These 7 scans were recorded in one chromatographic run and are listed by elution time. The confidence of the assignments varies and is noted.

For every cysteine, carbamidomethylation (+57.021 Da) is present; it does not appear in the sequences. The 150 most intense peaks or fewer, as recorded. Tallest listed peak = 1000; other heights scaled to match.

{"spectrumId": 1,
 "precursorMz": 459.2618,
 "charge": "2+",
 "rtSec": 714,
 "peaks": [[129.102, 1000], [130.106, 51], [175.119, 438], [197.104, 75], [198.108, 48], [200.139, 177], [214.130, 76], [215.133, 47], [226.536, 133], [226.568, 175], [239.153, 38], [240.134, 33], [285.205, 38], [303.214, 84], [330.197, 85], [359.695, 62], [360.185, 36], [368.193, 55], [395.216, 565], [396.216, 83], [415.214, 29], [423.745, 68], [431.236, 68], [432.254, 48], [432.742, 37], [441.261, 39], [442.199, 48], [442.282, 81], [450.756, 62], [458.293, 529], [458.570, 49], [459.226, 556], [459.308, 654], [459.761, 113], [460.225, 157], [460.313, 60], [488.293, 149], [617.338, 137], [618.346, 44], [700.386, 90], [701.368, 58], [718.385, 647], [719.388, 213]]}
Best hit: AKTEGQKR
Reliability: 95%
Order not shown by the fragments: G5-Q6
Fragment matches: 175.12 -> y_1, 200.14 -> b_2, 285.21 -> y_2-H2O, 303.21 -> y_2, 359.70 -> y_6++, 423.75 -> y_7++, 488.29 -> y_4, 617.34 -> y_5, 618.35 -> y_5 iso1, 718.39 -> y_6, 719.39 -> y_6 iso1

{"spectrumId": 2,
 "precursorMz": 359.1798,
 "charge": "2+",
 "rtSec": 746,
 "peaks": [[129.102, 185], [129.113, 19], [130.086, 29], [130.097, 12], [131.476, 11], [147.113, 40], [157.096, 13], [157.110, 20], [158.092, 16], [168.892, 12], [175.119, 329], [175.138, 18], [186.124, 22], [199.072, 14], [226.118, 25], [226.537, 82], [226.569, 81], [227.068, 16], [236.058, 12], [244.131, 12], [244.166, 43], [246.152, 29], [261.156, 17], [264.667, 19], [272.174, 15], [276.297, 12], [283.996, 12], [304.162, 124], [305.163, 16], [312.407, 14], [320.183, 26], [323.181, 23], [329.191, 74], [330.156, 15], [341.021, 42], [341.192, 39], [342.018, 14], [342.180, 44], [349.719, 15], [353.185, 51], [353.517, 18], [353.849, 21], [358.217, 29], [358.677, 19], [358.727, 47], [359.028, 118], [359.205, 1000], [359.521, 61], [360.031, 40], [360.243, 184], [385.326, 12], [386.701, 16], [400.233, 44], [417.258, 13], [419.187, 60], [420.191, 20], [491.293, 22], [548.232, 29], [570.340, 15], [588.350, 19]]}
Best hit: unknown

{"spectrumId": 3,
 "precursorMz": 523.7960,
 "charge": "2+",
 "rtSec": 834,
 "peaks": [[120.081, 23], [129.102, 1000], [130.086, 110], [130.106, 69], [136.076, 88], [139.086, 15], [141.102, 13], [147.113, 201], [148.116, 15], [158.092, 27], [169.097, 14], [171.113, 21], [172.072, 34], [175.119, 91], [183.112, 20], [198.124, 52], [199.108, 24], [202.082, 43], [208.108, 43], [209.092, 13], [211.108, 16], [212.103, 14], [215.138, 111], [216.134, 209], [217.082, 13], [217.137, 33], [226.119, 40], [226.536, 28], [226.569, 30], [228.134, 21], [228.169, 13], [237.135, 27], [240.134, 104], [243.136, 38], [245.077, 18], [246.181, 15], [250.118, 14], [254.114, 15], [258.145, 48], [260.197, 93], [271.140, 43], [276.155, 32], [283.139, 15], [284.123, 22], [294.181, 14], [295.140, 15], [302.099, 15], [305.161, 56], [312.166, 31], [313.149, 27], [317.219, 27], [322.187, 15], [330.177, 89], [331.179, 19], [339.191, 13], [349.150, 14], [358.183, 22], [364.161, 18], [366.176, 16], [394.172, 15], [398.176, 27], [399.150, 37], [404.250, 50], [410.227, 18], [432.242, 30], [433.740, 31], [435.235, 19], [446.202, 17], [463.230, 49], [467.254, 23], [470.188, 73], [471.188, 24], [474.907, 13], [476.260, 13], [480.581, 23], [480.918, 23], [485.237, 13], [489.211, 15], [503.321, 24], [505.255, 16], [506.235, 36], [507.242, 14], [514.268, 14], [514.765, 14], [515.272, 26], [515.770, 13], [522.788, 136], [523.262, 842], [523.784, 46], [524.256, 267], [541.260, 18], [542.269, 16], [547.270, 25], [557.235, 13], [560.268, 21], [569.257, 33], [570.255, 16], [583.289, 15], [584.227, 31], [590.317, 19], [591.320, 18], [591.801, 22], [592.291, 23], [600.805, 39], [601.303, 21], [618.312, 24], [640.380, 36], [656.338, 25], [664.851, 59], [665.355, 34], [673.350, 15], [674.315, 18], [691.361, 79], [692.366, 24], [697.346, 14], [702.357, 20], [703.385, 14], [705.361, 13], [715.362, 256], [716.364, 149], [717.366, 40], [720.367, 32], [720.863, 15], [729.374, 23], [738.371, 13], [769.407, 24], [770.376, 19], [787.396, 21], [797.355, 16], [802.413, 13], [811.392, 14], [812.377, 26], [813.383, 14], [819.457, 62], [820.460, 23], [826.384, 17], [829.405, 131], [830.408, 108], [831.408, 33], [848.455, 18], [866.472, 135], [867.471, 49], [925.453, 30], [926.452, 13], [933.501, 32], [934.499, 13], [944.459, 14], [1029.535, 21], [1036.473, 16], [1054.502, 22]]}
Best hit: INKTNTDIK
Reliability: 90%
Order not shown by the fragments: N5-D7
Fragment matches: 129.10 -> y_1-H2O, 130.09 -> y_1-NH3, 130.11 -> y_1-H2O iso1, 147.11 -> y_1, 148.12 -> y_1 iso1, 211.11 -> b_2-NH3, 228.13 -> b_2, 260.20 -> y_2, 467.25 -> y_8++, 590.32 -> y_5, 673.35 -> y_6-H2O, 691.36 -> y_6, 692.37 -> y_6 iso1, 770.38 -> b_7-NH3, 787.40 -> b_7, 819.46 -> y_7, 820.46 -> y_7 iso1, 933.50 -> y_8, 934.50 -> y_8 iso1

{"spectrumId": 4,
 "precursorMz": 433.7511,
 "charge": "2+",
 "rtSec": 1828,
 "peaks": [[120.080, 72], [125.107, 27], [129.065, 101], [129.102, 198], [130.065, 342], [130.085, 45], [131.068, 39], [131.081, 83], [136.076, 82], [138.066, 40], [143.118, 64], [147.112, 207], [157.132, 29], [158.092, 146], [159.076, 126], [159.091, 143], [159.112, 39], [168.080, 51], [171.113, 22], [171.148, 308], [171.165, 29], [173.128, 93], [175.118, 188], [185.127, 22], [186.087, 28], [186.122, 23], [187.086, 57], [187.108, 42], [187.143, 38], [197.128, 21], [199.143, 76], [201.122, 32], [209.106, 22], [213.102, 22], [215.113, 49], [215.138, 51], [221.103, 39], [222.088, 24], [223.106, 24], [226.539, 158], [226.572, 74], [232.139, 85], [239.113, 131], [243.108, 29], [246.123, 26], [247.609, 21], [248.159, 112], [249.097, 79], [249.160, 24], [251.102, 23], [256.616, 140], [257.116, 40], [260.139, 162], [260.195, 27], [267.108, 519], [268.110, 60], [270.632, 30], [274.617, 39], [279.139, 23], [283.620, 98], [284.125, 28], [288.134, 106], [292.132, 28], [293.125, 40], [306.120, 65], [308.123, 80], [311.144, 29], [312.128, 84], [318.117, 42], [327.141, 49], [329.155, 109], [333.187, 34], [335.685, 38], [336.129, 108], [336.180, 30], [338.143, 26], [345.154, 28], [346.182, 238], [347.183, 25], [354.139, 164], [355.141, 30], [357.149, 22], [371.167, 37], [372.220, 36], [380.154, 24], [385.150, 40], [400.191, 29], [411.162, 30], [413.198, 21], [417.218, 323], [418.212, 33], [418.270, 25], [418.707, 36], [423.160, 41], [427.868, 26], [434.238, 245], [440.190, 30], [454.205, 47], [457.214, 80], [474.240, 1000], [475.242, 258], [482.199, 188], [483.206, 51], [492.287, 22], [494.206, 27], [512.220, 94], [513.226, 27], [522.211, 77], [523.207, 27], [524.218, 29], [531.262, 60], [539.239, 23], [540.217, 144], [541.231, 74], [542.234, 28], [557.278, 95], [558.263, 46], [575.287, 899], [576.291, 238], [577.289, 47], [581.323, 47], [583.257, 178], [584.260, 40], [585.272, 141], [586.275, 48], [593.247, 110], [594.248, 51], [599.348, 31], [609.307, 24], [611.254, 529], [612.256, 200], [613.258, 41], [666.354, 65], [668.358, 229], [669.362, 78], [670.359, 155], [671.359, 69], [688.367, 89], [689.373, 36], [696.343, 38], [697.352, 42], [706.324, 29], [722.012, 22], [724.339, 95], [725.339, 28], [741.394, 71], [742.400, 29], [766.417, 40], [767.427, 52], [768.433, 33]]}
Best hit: VVSYGLTK
Reliability: 70%
Fragment matches: 129.10 -> y_1-H2O, 130.09 -> y_1-NH3, 136.08 -> immonium Y, 147.11 -> y_1, 171.15 -> a_2, 199.14 -> b_2, 201.12 -> y_4-NH3++, 248.16 -> y_2, 249.16 -> y_2 iso1, 581.32 -> y_5, 668.36 -> y_6, 669.36 -> y_6 iso1, 767.43 -> y_7, 768.43 -> y_7 iso1
Looks chimeric with: HESWALTGANGR [z=3] - 175.12 -> y_1, 232.14 -> y_2, 267.11 -> b_2, 346.18 -> y_3, 354.14 -> b_3, 417.22 -> y_4, 474.24 -> y_5, 540.22 -> b_4, 575.29 -> y_6, 611.25 -> b_5, 688.37 -> y_7, 724.34 -> b_6

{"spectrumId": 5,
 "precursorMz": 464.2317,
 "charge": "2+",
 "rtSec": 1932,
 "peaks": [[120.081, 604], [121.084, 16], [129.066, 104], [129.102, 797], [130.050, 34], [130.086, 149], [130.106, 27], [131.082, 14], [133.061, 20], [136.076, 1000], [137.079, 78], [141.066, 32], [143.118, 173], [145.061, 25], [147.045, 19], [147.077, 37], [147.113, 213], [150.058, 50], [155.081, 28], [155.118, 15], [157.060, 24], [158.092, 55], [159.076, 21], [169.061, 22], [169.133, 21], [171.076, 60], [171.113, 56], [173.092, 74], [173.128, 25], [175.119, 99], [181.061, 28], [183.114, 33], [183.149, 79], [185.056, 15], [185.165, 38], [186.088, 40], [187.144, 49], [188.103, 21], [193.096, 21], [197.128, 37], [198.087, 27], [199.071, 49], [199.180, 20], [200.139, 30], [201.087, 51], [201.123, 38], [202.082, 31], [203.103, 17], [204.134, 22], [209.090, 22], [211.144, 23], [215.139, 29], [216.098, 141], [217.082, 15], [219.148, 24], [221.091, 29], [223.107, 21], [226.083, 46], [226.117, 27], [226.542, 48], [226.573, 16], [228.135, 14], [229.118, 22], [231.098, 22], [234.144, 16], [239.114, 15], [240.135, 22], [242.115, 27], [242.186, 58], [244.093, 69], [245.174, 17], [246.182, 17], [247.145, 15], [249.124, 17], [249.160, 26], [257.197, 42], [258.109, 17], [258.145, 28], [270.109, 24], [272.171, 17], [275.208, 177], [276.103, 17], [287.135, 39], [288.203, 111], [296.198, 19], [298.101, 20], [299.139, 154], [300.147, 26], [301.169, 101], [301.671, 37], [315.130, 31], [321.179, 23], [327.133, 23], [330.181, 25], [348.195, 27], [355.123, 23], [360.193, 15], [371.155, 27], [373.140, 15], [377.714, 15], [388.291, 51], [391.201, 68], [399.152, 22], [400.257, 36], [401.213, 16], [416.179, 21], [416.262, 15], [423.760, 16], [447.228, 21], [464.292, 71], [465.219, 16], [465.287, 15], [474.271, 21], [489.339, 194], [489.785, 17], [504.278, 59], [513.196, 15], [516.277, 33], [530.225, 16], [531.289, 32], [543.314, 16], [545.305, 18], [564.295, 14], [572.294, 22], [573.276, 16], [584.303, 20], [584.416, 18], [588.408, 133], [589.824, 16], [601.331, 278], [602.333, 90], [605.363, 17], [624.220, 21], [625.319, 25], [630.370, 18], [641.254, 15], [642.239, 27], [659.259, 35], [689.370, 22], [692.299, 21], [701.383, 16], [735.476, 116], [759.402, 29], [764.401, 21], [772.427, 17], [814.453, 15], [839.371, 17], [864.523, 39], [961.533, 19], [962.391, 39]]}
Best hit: YYPISER
Reliability: 80%
Fragment matches: 136.08 -> immonium Y, 137.08 -> immonium Y iso1, 158.09 -> y_1-NH3, 175.12 -> y_1, 287.14 -> y_2-NH3, 299.14 -> a_2, 301.17 -> y_5++, 301.67 -> y_5++ iso1, 327.13 -> b_2, 504.28 -> y_4, 584.30 -> y_5-NH3, 601.33 -> y_5, 602.33 -> y_5 iso1, 764.40 -> y_6

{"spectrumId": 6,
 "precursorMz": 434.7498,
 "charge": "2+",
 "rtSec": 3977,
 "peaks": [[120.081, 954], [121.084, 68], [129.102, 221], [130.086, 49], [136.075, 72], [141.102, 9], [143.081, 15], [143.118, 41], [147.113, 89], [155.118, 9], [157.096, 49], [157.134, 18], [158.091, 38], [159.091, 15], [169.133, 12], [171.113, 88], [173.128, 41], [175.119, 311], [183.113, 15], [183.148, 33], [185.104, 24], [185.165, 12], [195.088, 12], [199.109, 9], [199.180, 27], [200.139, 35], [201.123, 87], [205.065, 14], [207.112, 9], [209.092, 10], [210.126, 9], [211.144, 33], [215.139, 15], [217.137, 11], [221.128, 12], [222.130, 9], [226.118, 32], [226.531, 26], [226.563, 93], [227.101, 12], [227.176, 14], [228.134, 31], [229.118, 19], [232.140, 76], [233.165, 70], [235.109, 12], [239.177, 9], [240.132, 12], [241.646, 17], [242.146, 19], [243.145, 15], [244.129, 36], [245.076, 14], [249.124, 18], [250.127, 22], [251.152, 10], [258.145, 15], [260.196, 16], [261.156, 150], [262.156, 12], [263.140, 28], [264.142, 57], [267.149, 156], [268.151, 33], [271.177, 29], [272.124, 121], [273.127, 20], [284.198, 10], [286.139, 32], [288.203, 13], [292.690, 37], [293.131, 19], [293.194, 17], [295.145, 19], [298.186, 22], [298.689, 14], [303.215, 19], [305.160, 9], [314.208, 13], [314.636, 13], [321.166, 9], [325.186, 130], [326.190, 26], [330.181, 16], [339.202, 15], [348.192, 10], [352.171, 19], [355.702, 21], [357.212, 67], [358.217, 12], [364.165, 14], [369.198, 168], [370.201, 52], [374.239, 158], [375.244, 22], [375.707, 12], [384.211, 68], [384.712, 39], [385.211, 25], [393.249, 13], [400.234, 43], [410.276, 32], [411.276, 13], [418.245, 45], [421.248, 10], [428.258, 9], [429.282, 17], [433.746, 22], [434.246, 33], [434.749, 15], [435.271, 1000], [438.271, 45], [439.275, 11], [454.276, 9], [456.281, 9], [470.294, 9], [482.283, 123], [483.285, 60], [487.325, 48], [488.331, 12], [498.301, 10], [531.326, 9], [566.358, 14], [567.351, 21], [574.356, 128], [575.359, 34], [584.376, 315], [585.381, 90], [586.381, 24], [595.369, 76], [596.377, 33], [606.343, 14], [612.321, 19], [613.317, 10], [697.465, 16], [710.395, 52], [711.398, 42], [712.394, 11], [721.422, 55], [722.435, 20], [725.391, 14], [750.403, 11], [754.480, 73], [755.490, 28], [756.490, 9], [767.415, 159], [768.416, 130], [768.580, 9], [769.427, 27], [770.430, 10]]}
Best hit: FFSILNK
Reliability: 95%
Order not shown by the fragments: none
Fragment matches: 120.08 -> immonium F, 121.08 -> immonium F iso1, 129.10 -> y_1-H2O, 130.09 -> y_1-NH3, 147.11 -> y_1, 243.15 -> y_2-H2O, 244.13 -> y_2-NH3, 261.16 -> y_2, 267.15 -> a_2, 268.15 -> a_2 iso1, 295.15 -> b_2, 314.21 -> int. SIL, 330.18 -> int. FSI-H2O, 348.19 -> int. FSI, 357.21 -> y_3-NH3, 358.22 -> y_3-NH3 iso1, 364.17 -> b_3-H2O, 374.24 -> y_3, 375.24 -> y_3 iso1, 434.75 -> p++, 470.29 -> y_4-NH3, 487.33 -> y_4, 488.33 -> y_4 iso1, 574.36 -> y_5, 575.36 -> y_5 iso1, 721.42 -> y_6

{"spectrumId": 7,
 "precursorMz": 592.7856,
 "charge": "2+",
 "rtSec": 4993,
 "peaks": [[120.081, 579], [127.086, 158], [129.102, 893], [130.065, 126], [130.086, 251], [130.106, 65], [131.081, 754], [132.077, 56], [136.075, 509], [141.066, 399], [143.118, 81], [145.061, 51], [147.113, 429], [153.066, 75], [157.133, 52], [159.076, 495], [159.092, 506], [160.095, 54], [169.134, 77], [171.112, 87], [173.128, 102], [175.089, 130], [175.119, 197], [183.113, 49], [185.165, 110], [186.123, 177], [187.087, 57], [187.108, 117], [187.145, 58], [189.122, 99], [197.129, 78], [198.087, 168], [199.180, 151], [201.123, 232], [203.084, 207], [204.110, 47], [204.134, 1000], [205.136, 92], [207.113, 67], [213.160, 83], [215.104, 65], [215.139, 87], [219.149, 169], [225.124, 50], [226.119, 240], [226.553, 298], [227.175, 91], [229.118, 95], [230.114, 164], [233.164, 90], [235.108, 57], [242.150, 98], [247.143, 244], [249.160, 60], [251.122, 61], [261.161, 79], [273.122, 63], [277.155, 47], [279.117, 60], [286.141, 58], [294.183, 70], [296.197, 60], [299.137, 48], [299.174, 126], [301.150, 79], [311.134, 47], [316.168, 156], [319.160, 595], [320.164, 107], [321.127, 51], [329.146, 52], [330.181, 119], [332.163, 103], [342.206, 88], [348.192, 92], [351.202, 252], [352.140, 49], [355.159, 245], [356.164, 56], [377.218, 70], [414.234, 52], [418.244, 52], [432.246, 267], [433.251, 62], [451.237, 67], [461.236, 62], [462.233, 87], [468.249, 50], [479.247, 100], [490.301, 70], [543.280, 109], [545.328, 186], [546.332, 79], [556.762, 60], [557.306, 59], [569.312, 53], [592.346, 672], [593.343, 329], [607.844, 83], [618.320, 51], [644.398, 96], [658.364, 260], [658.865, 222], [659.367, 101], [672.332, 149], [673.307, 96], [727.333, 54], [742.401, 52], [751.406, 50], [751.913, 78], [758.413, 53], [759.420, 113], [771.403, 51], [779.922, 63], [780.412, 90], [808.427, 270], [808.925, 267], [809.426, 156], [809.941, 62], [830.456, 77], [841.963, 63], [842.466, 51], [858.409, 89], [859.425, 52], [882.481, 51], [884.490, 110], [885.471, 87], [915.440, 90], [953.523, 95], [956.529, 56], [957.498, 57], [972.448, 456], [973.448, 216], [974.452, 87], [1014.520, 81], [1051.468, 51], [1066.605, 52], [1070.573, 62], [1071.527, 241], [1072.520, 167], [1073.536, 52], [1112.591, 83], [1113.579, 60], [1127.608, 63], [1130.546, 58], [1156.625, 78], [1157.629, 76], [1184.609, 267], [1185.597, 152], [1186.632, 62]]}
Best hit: unknown
Some peaks fit a peptide that may have been co-isolated: GTGGWTDRIADVLIDGK [z=3] - 147.11 -> y_1, 159.08 -> b_2, 204.13 -> y_2, 273.12 -> b_4, 319.16 -> y_3, 432.25 -> y_4, 545.33 -> y_5, 644.40 -> y_6, 759.42 -> y_7, 830.46 -> y_8

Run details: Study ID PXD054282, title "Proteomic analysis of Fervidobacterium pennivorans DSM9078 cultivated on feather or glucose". The sample under study is from Fervidobacterium pennivorans DSM 9078. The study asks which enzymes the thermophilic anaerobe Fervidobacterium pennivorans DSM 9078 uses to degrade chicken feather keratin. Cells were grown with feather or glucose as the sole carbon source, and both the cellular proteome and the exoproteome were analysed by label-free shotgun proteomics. Proteins were extracted by bead-beating, briefly run into SDS-PAGE as a single band, alkylated and digested with trypsin. Peptides were analysed on an Orbitrap Exploris 480 in data-dependent mode and quantified by spectral counting. Conditions of this sample: strain: DSM 9078; genome: CP003260. The peptides result from digestion with trypsin. MS/MS acquired on Orbitrap Exploris 480.